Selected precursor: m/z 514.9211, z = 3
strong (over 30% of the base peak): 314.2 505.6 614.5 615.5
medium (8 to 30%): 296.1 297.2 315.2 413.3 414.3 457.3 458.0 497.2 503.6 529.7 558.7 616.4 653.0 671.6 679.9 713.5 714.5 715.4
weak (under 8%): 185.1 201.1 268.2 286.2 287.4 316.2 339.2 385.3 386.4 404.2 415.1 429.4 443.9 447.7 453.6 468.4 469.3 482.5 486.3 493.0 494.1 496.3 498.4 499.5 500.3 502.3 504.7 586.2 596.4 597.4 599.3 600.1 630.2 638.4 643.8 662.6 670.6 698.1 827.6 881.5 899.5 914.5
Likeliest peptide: LAQSN[Deamidated]GWGVMVSHR - 0.70 or LAQ[Deamidated]SNGWGVMVSHR - 0.15
The doubt is over which residue is modified.
Measured neutral mass: 1541.741 Da
Ions assigned for the leading candidate: y8 2+ (486.3) | y11 2+ (615.5) | y12 2+ (679.9) | b2 (185.1) | b9 (914.5) | b9 2+ (458.0) | b3-NH3 (296.1) | b5-H2O (497.2)

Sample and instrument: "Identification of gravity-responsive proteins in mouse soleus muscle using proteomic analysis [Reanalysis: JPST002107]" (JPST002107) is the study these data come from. Species sampled: Mus musculus. Experimental condition: strain: C57BL/6J; material: soleus muscle; treatment: hypergravity. Digest: trypsin. Data acquired on LTQ Orbitrap Elite. Fragments were measured at unit resolution, so match them within 0.5 m/z.